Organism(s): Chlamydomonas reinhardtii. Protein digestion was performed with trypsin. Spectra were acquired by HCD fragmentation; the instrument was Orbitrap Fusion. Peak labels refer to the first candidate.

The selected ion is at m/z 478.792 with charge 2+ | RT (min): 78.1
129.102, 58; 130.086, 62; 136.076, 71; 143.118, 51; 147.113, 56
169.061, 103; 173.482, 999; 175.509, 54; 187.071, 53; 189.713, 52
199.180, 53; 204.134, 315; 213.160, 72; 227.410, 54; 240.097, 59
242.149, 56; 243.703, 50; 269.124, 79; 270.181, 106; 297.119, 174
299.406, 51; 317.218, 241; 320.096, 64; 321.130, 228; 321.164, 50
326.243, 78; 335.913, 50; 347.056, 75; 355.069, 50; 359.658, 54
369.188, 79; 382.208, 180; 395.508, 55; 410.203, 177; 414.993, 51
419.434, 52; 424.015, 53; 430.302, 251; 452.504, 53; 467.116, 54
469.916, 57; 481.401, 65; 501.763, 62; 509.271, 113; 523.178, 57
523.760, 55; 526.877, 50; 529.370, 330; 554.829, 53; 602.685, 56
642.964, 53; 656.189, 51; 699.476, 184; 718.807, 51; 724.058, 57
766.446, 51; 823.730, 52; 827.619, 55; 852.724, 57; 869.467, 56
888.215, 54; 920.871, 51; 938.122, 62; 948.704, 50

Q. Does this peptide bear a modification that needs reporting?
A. The answer is no.

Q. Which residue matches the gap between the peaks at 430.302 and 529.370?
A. The difference is 99.068, which corresponds to valine (V), residue mass 99.068.

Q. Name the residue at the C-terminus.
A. K, lysine.

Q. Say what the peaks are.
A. [(147.113, "y1+ +K"), (204.134, "y2+ +G"), (317.218, "y3+ +L"), (430.302, "y4+ +L"), (529.370, "y5+ +V"), (699.476, "y7+ +GL"), (187.071, "b2+ +EG"), (129.102, "y1-H2O+"), (130.086, "y1-NH3+"), (169.061, "b2-H2O+"), (240.097, "b3-H2O+"), (297.119, "b4-H2O+"), (410.203, "b5-H2O+"), (509.271, "b6-H2O+"), (242.149, "int AGL"), (270.181, "int GLV"), (326.243, "int LVL")]

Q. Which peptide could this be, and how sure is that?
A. EGAGLVLLGK
ID confidence: 0.99